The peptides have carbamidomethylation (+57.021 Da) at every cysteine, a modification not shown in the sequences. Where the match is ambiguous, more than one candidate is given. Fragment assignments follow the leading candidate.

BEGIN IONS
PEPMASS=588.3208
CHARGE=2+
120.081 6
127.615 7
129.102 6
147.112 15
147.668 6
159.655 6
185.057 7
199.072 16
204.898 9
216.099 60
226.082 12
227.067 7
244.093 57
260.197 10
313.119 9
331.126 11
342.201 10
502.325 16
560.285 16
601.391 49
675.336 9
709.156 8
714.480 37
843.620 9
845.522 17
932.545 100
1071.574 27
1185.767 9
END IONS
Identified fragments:
y(1) +K: 147.11
y(2) +I: 260.20
y(4) +EI: 502.33
y(5) +V: 601.39
y(6) +I: 714.48
y(7) +M: 845.52
y(8) +S: 932.55
b(2) +NE: 244.09
b(3) +S: 331.13
y(1)-H2O: 129.10
b(2)-H2O: 226.08
b(2)-NH3: 227.07
b(3)-H2O: 313.12
a(2): 216.10
int(IVE): 342.20
Best hit: NESMIVEIIK (0.99)
Modifications: none | Calculated monoisotopic mass: 1174.6268 Da | Share of listed intensity explained: 76% | Cleavages seen: 7 of 9 | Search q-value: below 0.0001 | From protein: 5'-3' exoribonuclease 1 (LOC113502334, A0A7E5WHN5) | Location: 690-699 | Order not fixed by the main ion series: N1-E2, E7-I8

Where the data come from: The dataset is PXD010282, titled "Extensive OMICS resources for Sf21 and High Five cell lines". Species in the dataset: Spodoptera frugiperda and Trichoplusia ni. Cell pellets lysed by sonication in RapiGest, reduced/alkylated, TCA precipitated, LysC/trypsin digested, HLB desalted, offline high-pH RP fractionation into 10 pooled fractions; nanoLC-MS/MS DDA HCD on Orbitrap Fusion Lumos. Conditions of this sample: strain: High Five; material: cells; extract: tryptic peptides, high pH reversed-phase prefractionated; method: MaxQuant Andromeda peak list, HCD FTMS. Proteins were proteolysed with trypsin. These are deconvoluted peaks, so an ion of higher charge, the precursor included, can appear at its 1+ m/z.